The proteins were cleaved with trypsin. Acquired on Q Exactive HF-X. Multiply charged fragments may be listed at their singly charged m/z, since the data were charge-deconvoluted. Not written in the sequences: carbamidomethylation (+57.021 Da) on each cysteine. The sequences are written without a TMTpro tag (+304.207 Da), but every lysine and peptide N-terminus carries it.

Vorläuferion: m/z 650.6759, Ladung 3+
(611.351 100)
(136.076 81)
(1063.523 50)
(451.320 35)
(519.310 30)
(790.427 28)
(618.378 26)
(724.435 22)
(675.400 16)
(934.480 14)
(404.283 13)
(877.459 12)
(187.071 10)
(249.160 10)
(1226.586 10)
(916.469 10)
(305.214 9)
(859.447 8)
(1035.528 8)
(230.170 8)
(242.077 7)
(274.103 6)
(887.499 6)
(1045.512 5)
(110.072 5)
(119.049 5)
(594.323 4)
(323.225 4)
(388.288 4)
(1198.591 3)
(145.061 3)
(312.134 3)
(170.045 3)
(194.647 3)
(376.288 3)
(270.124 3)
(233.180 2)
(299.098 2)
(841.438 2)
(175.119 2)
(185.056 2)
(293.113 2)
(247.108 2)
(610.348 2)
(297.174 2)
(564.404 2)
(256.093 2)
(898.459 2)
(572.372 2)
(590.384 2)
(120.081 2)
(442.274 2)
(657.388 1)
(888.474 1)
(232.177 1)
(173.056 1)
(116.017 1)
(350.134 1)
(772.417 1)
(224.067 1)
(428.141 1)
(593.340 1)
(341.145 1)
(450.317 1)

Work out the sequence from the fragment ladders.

The 3+ precursor ion, m/z 650.6759, has neutral mass 1949.006 Da.

The y ions, taken from the C-terminus, build up from water plus a proton (19.018):
y1 451.320: +432.302 = K(+304.21)
y2 611.351: +160.031 = C(+57.02)
y3 724.435: +113.084 = L/I
y4 887.499: +163.064 = Y
From the end of the y ladder to the whole peptide (MH+): 1062.51 = a gap (residues unknown)

b series, read from the N-terminus, beginning at a proton (1.007):
b1 404.283: +403.276 = V with the terminal +304.21
b2 519.310: +115.027 = D
b3 618.378: +99.068 = V
b4 675.400: +57.022 = G
b5 790.427: +115.027 = D
b6 877.459: +87.032 = S
b7 934.480: +57.021 = G
b8 1063.523: +129.043 = E
b9 1226.586: +163.063 = Y
What is left from the last b ion to MH+ less water: 705.42 = a gap (residues unknown)

Calculated mass 1949.006 Da; matched peptide VDVGDSGEYICK. The masses do not tell L from I, so that choice is not read from the ladders.

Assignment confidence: 99%
Marked peaks: 136.08 Y immonium | 145.06 SG internal | 173.06 GD internal | 187.07 GE internal | 256.09 SGE-H2O internal | 274.10 SGE internal | 293.11 EY internal | 305.21 intact tag | 350.13 GEY internal | 376.29 a1 | 404.28 b1 | 451.32 y1 | 519.31 b2 | 590.38 a3 | 593.34 y2-H2O | 594.32 y2-NH3 | 611.35 y2 | 618.38 b3 | 657.39 b4-H2O | 675.40 b4 | 724.44 y3 | 772.42 b5-H2O | 790.43 b5 | 859.45 b6-H2O | 877.46 b6 | 887.50 y4 | 916.47 b7-H2O | 934.48 b7 | 1035.53 a8 | 1045.51 b8-H2O | 1063.52 b8 | 1198.59 a9 | 1226.59 b9